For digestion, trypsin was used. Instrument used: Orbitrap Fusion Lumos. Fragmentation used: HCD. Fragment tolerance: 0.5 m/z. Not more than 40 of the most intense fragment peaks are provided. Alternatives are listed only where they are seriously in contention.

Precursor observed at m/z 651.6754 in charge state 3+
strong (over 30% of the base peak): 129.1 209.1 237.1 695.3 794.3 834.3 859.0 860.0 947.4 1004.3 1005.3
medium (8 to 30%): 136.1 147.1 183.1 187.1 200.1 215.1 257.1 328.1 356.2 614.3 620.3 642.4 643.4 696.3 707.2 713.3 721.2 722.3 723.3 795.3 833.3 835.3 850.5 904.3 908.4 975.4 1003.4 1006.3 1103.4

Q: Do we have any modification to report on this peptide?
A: The answer is no.

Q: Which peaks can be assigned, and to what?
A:
mz,ion
147.1,y1+
707.2,y7+
794.3,y8+
1004.3,y10+
1103.4,y11+
859.0,y17++
908.4,y18++
237.1,b2+
850.5,b8+
904.3,b18++
129.1,y1-H2O+
833.3,b8-NH3+
209.1,a2+
795.3,y8+ M+1
1005.3,y10+ M+1

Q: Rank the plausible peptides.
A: HVPGSPFKVPISPSSDSSK (almost certain, 99%)

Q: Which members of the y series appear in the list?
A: y1, y7, y8, y10, y11, y17 and y18.

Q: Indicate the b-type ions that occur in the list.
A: b2, b8 and b18.

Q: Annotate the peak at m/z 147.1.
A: That peak, m/z 147.1, is y1+: the last residue (K), charge 1+.

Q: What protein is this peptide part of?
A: Calponin-homology (CH) domain-containing protein (A0A913WYH0), residues 1230 to 1248; the same sequence is also encoded elsewhere (other genes: 1).